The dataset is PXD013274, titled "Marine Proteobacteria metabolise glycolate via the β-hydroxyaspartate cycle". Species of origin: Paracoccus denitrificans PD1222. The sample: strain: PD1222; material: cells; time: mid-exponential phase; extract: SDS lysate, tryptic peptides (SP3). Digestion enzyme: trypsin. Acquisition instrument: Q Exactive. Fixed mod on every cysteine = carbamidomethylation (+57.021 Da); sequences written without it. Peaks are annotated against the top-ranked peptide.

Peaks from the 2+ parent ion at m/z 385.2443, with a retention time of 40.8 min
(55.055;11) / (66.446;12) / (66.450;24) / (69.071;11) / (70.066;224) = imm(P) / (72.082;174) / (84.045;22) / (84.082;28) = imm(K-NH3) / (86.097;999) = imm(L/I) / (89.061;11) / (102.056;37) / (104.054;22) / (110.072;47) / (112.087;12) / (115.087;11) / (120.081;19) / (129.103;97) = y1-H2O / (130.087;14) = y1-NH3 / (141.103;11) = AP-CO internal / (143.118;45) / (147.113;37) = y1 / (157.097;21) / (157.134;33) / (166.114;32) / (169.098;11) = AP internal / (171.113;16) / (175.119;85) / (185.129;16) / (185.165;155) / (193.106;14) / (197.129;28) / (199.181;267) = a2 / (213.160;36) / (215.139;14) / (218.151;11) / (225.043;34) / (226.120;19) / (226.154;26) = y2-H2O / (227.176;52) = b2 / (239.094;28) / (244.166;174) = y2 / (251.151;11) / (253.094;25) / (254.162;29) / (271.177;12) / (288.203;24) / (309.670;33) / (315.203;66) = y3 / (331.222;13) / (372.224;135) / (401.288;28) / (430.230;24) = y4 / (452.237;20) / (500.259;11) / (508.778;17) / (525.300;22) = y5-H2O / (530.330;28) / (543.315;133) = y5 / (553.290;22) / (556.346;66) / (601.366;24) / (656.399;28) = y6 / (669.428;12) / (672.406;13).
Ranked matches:
- LILDAPK (confidence 0.99)
Modified residues: none
Chemical formula: C36H64N8O10
Theoretical neutral mass: 768.4745 Da
Error: -0.6 ppm
Intensity explained: 59%
Bond coverage: 6 of 6
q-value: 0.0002
Protein: Peptide deformylase (def, A1AZR4)
Location: 171-177
Organism: Paracoccus denitrificans
Measured neutral mass: 768.474 Da
Order not shown by the fragments: none
Likely also present: RPMPAAEILR, charge 3, m/z 385.22; its peaks: y1 175.12, b2 254.16, y2 288.20, y3 401.29, y4 530.33, b5 553.29, y5 601.37, y6 672.41